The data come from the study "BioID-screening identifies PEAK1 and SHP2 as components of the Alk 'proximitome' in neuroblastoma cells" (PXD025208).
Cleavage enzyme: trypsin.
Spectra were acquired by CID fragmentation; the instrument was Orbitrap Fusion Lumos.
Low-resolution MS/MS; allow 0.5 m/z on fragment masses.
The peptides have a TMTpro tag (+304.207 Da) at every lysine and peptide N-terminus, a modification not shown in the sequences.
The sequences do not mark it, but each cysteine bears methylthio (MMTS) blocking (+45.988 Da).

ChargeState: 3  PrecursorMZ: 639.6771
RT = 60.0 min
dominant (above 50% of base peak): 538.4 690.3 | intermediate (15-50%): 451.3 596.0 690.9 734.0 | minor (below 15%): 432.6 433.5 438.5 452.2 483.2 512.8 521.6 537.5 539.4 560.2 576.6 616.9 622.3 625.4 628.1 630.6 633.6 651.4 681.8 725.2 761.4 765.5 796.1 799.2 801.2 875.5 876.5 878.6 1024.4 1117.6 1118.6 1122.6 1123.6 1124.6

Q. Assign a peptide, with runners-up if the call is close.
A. QSLQNCQNLSK
ID confidence: very strong
Other contenders: none found

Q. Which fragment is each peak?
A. b9²⁺ 690.3 | y2 538.4 | y1 451.3 | b10²⁺ or y10-H2O²⁺ 734.0 | y3 651.4 | b10-H2O²⁺ 725.2 | y2 iso1 539.4 | b4 761.4 | y4 765.5 | b5 875.5 | y1 iso1 452.2

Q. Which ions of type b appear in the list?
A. b4, b5 and b9.

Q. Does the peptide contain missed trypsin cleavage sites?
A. Zero missed sites.